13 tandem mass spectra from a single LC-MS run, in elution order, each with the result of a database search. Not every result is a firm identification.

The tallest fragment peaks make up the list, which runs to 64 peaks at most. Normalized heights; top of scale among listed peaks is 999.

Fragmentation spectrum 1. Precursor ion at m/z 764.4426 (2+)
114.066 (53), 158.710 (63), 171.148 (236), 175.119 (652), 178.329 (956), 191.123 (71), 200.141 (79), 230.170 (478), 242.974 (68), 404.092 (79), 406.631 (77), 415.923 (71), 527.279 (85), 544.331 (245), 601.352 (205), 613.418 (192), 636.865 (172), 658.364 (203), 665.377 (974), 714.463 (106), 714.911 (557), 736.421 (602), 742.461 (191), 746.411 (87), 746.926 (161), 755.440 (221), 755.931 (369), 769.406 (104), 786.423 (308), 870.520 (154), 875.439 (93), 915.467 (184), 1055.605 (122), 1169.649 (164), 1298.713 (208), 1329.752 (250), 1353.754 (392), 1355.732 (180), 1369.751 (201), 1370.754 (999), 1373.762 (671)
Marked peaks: y1 at 175.119, y6 at 658.364, y7 at 786.423, y8 at 915.467, y9^2 at 636.865, y10 at 1329.752, y10^2 at 665.377, y11^2 at 714.911, b4 at 613.418, b5 at 742.461, b6 at 870.520, b8 at 1055.605, b9 at 1169.649, b11 at 1353.754, y7-NH3 at 769.406, a2 at 171.148, parent-H2O^2 at 755.440, parent-NH3^2 at 755.931, internal GK(tmt)E at 544.331, cleaved tag at 230.170
Suggested sequence: VVGK(tmt)EQGQNLAR
Probability correct: 99%
Next best: none close
Chemical formula: C62[13C]4H115N20[15N]O20
Mass error: -1.7 ppm
Share of listed intensity explained: 55%
Residues the ladder does not order: G7-Q8, L10-A11

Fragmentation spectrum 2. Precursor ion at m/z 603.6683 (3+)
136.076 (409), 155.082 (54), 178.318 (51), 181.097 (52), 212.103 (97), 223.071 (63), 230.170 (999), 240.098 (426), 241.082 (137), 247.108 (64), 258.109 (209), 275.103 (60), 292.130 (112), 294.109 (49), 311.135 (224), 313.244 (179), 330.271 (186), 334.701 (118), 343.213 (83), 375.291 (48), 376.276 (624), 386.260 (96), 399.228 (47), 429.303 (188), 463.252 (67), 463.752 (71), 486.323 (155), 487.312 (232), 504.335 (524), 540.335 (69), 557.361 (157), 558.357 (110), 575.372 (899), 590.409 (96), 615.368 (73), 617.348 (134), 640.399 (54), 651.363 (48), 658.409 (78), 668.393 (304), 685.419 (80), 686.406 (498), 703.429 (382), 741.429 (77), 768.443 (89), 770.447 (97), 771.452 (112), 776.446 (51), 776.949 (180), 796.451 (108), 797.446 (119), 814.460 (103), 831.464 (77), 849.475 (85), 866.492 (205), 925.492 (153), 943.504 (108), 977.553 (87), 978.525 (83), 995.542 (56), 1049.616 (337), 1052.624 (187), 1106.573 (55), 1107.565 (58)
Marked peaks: y1 at 376.276, y2 at 504.335, y3 at 575.372, y4 at 703.429, y5 at 866.492, y6 at 995.542, y9^2 at 776.446, b2 at 258.109, b4 at 686.406, b5 at 814.460, b6 at 943.504, b7 at 1106.573, y2-H2O at 486.323, y2-NH3 at 487.312, y3-H2O at 557.361, y4-H2O at 685.419, y5-NH3 at 849.475, y10-H2O^2 at 831.464, b2-H2O at 240.098, b2-NH3 at 241.082, b3-H2O at 311.135, b4-H2O at 668.393, b4-H2O^2 at 334.701, b5-H2O at 796.451, b5-NH3 at 797.446, b5-NH3^2 at 399.228, b6-H2O at 925.492, b6-H2O^2 at 463.252, a4 at 658.409, internal YQ at 292.130, internal AK(tmt) at 429.303, internal K(tmt)QE at 615.368, imm. Y at 136.076, cleaved tag at 230.170, b6-H2O^2 iso1 at 463.752
Suggested sequence: EQAK(tmt)QEYQAQK(tmt)
Probability correct: 99%
Next best: none close
Chemical formula: C73[13C]8H131N19[15N]2O25
Mass error: -0.2 ppm
Share of listed intensity explained: 74%
Taxon: Homo sapiens
Residues the ladder does not order: E1-Q2, A3-K4

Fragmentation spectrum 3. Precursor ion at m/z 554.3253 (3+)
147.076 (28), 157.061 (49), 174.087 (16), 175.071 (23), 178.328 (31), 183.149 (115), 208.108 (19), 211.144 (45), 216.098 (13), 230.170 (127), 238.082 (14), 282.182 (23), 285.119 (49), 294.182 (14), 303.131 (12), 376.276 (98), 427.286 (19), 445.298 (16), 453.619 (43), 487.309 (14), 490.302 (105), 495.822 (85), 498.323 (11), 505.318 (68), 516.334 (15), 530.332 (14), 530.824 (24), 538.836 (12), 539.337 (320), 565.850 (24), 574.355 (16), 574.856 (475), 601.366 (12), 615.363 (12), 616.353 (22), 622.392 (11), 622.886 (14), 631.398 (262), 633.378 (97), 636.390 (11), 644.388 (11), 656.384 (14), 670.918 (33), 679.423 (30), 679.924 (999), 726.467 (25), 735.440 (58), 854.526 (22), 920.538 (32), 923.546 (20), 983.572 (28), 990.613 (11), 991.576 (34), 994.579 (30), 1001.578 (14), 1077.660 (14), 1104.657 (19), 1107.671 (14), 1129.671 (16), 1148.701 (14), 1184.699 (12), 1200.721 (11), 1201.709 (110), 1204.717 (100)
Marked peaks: y1 at 376.276, y2 at 505.318, y3 at 633.378, y4^2 at 495.822, y5 at 1077.660, y5^2 at 539.337, y6 at 1148.701, y6^2 at 574.856, y7^2 at 631.398, y8^2 at 679.924, y8^3 at 453.619, b2 at 175.071, b3 at 303.131, y2-H2O at 487.309, y3-H2O at 615.363, y3-NH3 at 616.353, y5-H2O^2 at 530.332, y5-NH3^2 at 530.824, y6-H2O^2 at 565.850, y7-H2O^2 at 622.392, y7-NH3^2 at 622.886, y8-H2O^2 at 670.918, y9-NH3^2 at 735.440, b2-H2O at 157.061, b3-H2O at 285.119, a2 at 147.076, internal PL-CO at 183.149, internal PL at 211.144, internal SQ at 216.098, internal PLA at 282.182, internal SK(tmt)-H2O at 427.286, internal SK(tmt) at 445.298, internal ASK(tmt)-H2O at 498.323, internal ASK(tmt) at 516.334, internal PLASK(tmt) at 726.467, internal PLASK(tmt)Q at 854.526, cleaved tag at 230.170
Suggested sequence: SSQPLASK(tmt)QEK(tmt)
Probability correct: 99%
Next best: none close
Chemical formula: C66[13C]8H127N17[15N]2O23
Mass error: -1.2 ppm
Share of listed intensity explained: 81%
Taxon: Homo sapiens
Residues the ladder does not order: none

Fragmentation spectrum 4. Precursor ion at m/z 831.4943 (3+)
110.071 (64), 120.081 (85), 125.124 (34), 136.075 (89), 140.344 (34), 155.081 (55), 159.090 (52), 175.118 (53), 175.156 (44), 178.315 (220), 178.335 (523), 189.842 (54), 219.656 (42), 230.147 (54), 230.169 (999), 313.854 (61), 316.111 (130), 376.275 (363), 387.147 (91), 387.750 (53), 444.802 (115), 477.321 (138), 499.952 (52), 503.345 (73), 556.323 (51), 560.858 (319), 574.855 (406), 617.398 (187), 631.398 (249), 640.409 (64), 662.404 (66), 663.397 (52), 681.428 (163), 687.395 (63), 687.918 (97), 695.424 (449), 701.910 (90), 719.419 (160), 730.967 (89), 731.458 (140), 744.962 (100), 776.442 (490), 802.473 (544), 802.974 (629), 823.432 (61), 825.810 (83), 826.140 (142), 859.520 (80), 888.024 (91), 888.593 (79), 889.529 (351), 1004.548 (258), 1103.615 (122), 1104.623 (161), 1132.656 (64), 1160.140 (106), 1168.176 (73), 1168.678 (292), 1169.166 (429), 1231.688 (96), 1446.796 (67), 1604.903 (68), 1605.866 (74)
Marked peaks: y1 at 376.275, y2 at 477.321, y4 at 662.404, y5 at 719.419, y6 at 776.442, y7 at 889.529, y8 at 1004.548, y9 at 1103.615, y10 at 1231.688, y13 at 1604.903, b3 at 888.593, b3^2 at 444.802, b5^2 at 574.855, b6^2 at 631.398, b7^2 at 695.424, b8^2 at 744.962, b9^2 at 802.473, a2 at 503.345, parent-NH3^3 at 825.810, imm. Y at 136.075, cleaved tag at 230.169, b9^2 iso1 at 802.974, parent-NH3^3 iso1 at 826.140, y9 iso1 at 1104.623
Suggested sequence: (tmt)-K(lac)TK(tmt)PYIQVDIGGGQTK(tmt)
Probability correct: 75%
Next best: none close

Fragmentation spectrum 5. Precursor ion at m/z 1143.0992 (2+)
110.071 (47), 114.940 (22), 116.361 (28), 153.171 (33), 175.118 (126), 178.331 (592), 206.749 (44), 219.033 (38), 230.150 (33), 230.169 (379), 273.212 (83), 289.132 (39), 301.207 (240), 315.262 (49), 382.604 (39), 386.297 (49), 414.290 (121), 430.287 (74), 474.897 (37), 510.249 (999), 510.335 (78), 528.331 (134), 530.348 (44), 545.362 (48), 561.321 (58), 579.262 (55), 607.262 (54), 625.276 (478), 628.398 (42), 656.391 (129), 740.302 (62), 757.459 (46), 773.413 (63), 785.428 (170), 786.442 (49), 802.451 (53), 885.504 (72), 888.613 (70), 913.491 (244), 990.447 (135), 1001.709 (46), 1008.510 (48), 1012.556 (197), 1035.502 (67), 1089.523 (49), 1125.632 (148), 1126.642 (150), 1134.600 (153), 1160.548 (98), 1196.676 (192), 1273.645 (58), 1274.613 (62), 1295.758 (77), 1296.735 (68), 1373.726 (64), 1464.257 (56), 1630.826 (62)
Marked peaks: y1 at 175.118, y4 at 510.249, y5 at 625.276, y6 at 740.302, y8 at 990.447, y9 at 1089.523, y10 at 1160.548, y11 at 1273.645, b1 at 301.207, b2 at 414.290, b3 at 528.331, b4 at 656.391, b5 at 785.428, b6 at 913.491, b7 at 1012.556, b8 at 1125.632, b9 at 1196.676, b10 at 1295.758, y2-NH3 at 289.132, a1 at 273.212, a2 at 386.297, a4 at 628.398, imm. H at 110.071, cleaved tag at 230.169, b8 iso1 at 1126.642
Suggested sequence: (tmt)-ALNQEQVIAVHIDN(deam)GFMR
Probability correct: 99%
Next best: none close
Chemical formula: C97[13C]4H162N27[15N]O30S
Mass error: +0.1 ppm
Share of listed intensity explained: 66%
Taxon: Homo sapiens
Residues the ladder does not order: H11-I12, G15-M17

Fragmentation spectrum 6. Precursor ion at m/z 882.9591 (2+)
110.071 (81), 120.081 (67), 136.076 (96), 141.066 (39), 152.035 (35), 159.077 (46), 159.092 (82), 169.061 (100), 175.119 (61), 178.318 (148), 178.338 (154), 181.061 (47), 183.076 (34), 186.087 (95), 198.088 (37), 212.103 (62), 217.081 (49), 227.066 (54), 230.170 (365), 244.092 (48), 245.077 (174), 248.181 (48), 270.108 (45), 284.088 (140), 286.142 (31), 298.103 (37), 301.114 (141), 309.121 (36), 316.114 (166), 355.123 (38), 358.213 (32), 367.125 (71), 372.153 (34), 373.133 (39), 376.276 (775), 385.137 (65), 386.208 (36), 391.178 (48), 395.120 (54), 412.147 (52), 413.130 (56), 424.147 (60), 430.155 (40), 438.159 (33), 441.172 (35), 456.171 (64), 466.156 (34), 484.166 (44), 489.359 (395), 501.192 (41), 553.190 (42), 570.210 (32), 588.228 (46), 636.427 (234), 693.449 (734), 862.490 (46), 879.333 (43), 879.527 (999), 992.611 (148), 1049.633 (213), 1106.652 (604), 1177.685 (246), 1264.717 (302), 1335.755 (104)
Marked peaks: y1 at 376.276, y2 at 489.359, y3 at 636.427, y4 at 693.449, y5 at 879.527, y6 at 992.611, y7 at 1049.633, y8 at 1106.652, y9 at 1177.685, y10 at 1264.717, y11 at 1335.755, b2 at 186.087, b3 at 301.114, b4 at 430.155, b5 at 501.192, b6 at 588.228, y5-NH3 at 862.490, b2-NH3 at 169.061, b3-NH3 at 284.088, b4-H2O at 412.147, b4-NH3 at 413.130, b5-NH3 at 484.166, b6-H2O at 570.210, internal AS-H2O at 141.066, internal AS at 159.077, internal DE-CO at 217.081, internal DE-H2O at 227.066, internal QD at 244.092, internal DE at 245.077, internal DEA-H2O at 298.103, internal DEA at 316.114, internal QDE-H2O at 355.123, internal QDE at 373.133, internal WGF at 391.178, imm. F at 120.081, imm. W at 159.092, cleaved tag at 230.170
Suggested sequence: GQDEASAGGIWGFIK(tmt)
Probability correct: 99%
Next best: none close
Chemical formula: C77[13C]4H122N19[15N]O24
Mass error: -0.5 ppm
Share of listed intensity explained: 82%
Taxon: Homo sapiens
Residues the ladder does not order: G1-Q2

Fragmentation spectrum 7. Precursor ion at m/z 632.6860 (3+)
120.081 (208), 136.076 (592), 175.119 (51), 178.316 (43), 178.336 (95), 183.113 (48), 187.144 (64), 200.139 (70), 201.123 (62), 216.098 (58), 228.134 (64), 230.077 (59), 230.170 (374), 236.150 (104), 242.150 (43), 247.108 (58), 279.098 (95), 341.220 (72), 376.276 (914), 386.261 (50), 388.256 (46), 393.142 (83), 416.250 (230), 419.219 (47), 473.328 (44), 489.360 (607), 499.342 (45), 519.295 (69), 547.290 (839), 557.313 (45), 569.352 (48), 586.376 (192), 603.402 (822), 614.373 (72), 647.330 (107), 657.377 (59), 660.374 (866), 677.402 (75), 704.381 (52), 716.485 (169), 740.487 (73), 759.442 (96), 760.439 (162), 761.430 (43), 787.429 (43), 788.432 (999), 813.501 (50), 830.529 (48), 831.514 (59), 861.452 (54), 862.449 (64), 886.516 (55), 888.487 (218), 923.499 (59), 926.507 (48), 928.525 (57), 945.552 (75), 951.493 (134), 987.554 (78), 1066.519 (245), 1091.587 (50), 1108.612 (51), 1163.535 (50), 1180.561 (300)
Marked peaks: y1 at 376.276, y2 at 489.360, y3 at 603.402, y4 at 716.485, y5 at 830.529, y6 at 945.552, y7 at 1108.612, b1 at 416.250, b2 at 547.290, b3 at 660.374, b4 at 788.432, b5 at 951.493, b6 at 1066.519, b7 at 1180.561, y3-NH3 at 586.376, y5-NH3 at 813.501, y6-NH3 at 928.525, y7-NH3 at 1091.587, b7-NH3 at 1163.535, a1 at 388.256, a2 at 519.295, a4 at 760.439, a5 at 923.499, internal NL-CO at 200.139, internal NL at 228.134, internal N(deam)N at 230.077, internal IQ at 242.150, internal YN(deam) at 279.098, internal LNL at 341.220, internal YN(deam)N at 393.142, imm. Y at 136.076, cleaved tag at 230.170
Suggested sequence: (tmt)-WMIQYN(deam)NLNLK(tmt)
Probability correct: 90%
Next best: (tmt)-WMIQYNN(deam)LNLK(tmt) (prob. 5%)
Too few site-determining ions to place the modification firmly.
Chemical formula: C82[13C]8H140N18[15N]2O22S
Mass error: -1.0 ppm
Share of listed intensity explained: 79%
Taxon: Homo sapiens
Residues the ladder does not order: none

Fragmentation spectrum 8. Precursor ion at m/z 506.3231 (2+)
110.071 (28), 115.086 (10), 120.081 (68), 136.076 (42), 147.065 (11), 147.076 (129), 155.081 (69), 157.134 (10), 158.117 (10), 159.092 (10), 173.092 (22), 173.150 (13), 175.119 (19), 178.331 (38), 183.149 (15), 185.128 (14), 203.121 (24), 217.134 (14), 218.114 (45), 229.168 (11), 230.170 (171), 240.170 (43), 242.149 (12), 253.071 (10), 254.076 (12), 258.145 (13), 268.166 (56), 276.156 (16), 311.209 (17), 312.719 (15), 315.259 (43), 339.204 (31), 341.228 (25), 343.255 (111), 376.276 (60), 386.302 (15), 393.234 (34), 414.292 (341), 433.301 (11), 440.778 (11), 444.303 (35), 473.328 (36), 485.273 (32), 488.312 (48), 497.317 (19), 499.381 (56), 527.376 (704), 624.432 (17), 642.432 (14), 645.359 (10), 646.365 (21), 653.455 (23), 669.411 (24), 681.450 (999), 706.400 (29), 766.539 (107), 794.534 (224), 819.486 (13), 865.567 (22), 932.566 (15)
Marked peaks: y2 at 147.076, y3 at 218.114, y6 at 485.273, b1 at 343.255, b2 at 414.292, b3 at 527.376, b4 at 624.432, b5 at 681.450, b6 at 794.534, b7 at 865.567, a1 at 315.259, a3 at 499.381, a5 at 653.455, a6 at 766.539, parent-H2O^2 at 497.317, internal PG at 155.081, internal AI-CO at 157.134, internal AI at 185.128, internal GLA at 242.149, internal IPG at 268.166, internal AIPG at 339.204, cleaved tag at 230.170
Suggested sequence: (tmt)-IAIPGLAGA
Probability correct: 99%
Next best: none close
Chemical formula: C44[13C]4H83N10[15N]O12
Mass error: -1.1 ppm
Share of listed intensity explained: 79%
Taxon: Homo sapiens
Residues the ladder does not order: G8-A9

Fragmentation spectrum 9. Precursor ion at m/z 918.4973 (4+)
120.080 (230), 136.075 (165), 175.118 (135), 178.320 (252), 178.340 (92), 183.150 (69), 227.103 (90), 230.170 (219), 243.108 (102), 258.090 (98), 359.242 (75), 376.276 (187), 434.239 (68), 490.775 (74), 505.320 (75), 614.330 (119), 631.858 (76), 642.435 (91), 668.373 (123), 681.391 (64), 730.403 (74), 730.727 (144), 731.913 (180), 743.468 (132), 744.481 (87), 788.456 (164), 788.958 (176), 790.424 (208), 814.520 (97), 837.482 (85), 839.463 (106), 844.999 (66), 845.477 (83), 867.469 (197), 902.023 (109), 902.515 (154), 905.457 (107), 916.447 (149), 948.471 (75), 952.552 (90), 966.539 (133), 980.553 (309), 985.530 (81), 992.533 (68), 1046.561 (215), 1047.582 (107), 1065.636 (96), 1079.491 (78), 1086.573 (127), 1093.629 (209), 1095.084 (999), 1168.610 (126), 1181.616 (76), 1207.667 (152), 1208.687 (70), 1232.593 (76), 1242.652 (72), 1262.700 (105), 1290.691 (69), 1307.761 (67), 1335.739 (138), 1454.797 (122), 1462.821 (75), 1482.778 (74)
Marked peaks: y1 at 175.118, y3 at 359.242, y7 at 790.424, y8 at 905.457, y9 at 1262.700, y9^2 at 631.858, y10^2 at 681.391, y11 at 1462.821, y11^2 at 731.913, y12^2 at 788.456, y13^2 at 844.999, y14^2 at 902.023, y15^2 at 966.539, y16^2 at 1046.561, y17^2 at 1095.084, y17^3 at 730.403, y18^2 at 1168.610, b5 at 614.330, b8 at 867.469, b8^2 at 434.239, b9 at 980.553, b9^2 at 490.775, b10 at 1093.629, b11 at 1207.667, b12 at 1335.739, b12^2 at 668.373, b13 at 1482.778, y17-NH3^2 at 1086.573, a9 at 952.552, a10 at 1065.636, internal NQ at 243.108, internal PC(cam) at 258.090, imm. F at 120.080, cleaved tag at 230.170, y12^2 iso1 at 788.958
Suggested sequence: LSQERPGVLLNQFPC(cam)ENLLTVK(tmt)DC(cam)LASIAR
Probability correct: 99%
Next best: none close
Chemical formula: C157[13C]4H269N44[15N]O48S2
Mass error: +1.7 ppm
Share of listed intensity explained: 65%
Taxon: Homo sapiens
Residues the ladder does not order: L1-R5, P6-V8, C24-S27, I28-A29

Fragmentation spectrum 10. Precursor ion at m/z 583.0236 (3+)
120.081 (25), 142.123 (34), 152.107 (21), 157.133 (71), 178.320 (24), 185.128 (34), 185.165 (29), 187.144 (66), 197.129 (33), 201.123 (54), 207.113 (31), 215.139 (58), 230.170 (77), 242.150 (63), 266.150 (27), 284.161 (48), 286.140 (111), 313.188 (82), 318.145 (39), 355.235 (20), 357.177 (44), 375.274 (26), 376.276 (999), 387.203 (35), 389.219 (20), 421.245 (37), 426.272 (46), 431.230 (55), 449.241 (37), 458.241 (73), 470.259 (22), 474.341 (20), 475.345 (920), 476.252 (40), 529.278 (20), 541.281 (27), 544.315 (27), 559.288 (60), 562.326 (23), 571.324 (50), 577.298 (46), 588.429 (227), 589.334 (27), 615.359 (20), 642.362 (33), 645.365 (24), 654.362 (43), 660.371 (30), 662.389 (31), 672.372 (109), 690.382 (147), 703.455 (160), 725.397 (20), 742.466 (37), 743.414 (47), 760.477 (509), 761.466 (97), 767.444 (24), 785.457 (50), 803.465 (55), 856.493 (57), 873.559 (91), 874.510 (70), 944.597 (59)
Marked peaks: y1 at 376.276, y2 at 475.345, y3 at 588.429, y4 at 703.455, y5 at 760.477, y6 at 873.559, y7 at 944.597, b2 at 215.139, b4 at 449.241, b5 at 562.326, b7 at 690.382, b8 at 803.465, b9 at 874.510, y5-H2O at 742.466, b2-H2O at 197.129, b3-H2O at 284.161, b4-H2O at 431.230, b5-H2O at 544.315, b7-H2O at 672.372, b8-H2O at 785.457, b9-H2O at 856.493, a2 at 187.144, a4 at 421.245, a7 at 662.389, internal AI-CO at 157.133, internal AI at 185.128, internal IGA at 242.150, internal IGD at 286.140, internal GAIA at 313.188, internal IGAI at 355.235, internal AIGD at 357.177, internal FIGA at 389.219, imm. F at 120.081, cleaved tag at 230.170
Suggested sequence: LTSFIGAIAIGDLVK(tmt)
Probability correct: 99%
Next best: none close
Chemical formula: C79[13C]4H140N17[15N]O22
Mass error: -0.3 ppm
Share of listed intensity explained: 80%
Taxon: Homo sapiens
Residues the ladder does not order: L1-T2, S3-F4, G6-A7

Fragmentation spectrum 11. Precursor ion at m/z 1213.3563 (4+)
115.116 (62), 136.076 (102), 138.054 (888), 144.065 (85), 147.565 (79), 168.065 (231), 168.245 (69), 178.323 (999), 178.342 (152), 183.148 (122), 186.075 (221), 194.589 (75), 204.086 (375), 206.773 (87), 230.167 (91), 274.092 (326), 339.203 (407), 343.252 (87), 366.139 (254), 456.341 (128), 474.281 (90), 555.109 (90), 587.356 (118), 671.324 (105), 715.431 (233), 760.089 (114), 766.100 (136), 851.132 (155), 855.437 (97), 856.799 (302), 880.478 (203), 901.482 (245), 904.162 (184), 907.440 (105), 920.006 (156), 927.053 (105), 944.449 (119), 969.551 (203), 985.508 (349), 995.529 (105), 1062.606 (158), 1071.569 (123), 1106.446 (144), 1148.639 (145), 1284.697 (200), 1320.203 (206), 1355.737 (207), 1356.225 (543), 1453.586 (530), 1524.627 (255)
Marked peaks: y5 at 671.324, y9 at 1106.446, y12 at 1453.586, y13 at 1524.627, b4 at 715.431, b6 at 901.482, b20^2 at 1284.697, b20^3 at 856.799, b21^2 at 1320.203, b21^3 at 880.478, b22^2 at 1355.737, b22^3 at 904.162, internal PLQ at 339.203, imm. Y at 136.076
Suggested sequence: (tmt)-RLTDADAMK(tmt)YTIVVSATASDAAPLQYLAPYSGC(cam)SMGEYFR via the M+2 peak
Probability correct: 55%
Next best: none close

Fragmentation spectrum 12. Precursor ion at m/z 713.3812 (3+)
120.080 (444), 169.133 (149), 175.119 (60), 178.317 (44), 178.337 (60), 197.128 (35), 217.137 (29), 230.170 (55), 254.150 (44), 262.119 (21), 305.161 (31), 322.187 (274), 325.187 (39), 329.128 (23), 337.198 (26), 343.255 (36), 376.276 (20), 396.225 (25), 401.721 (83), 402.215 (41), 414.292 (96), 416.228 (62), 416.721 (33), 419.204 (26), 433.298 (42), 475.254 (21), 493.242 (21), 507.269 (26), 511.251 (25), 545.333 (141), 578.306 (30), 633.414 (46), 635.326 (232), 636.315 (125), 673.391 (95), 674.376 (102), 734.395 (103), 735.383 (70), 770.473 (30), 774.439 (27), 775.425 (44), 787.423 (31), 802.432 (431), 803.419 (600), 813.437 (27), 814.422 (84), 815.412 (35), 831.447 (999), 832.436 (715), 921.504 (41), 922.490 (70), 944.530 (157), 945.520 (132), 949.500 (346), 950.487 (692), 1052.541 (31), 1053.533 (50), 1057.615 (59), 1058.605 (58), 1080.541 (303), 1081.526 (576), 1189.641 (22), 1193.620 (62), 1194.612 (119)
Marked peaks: no ion series assigned
Suggested sequence: unknown

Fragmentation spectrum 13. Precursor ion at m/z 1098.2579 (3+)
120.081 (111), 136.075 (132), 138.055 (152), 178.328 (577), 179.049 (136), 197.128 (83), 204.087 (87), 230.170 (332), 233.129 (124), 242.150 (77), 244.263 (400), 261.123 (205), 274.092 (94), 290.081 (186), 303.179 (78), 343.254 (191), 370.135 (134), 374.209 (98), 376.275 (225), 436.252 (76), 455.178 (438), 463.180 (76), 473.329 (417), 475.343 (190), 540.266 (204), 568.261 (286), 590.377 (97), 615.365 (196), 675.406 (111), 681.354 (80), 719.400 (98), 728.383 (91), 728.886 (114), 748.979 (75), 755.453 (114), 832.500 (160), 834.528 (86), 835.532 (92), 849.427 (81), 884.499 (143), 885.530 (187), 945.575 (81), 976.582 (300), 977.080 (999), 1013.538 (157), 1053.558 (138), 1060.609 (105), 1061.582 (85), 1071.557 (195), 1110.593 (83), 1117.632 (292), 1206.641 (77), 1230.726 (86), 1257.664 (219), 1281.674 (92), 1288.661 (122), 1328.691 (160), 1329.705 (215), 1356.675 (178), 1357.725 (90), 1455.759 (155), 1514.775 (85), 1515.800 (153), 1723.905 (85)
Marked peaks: y2 at 475.343, y3 at 590.377, y4 at 719.400, y5 at 832.500, y6 at 945.575, y7 at 1060.609, y8 at 1117.632, y9 at 1230.726, b1 at 343.254, b5 at 755.453, b6 at 884.499, b7 at 1013.538, b10 at 1356.675, b11 at 1455.759, y13-NH3 at 1723.905, a10 at 1328.691, internal AIG at 242.150, internal PYI at 374.209, imm. Y at 136.075, cleaved tag at 230.170, a10 iso1 at 1329.705
Suggested sequence: (tmt)-IPVTDEEQTNVPYIYAIGDILEDK(tmt)V
Probability correct: 99%
Next best: none close
Chemical formula: C144[13C]8H240N30[15N]2O48
Mass error: -0.4 ppm
Share of listed intensity explained: 29%
Taxon: Homo sapiens
Residues the ladder does not order: P2-D5, Q8-N10, P12-A16, K24-V25

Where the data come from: Organism(s): Homo sapiens. The sample: material: cultured cells. The digest was prepared with trypsin. Tandem mass spectra were obtained on Orbitrap Fusion Lumos by means of HCD fragmentation.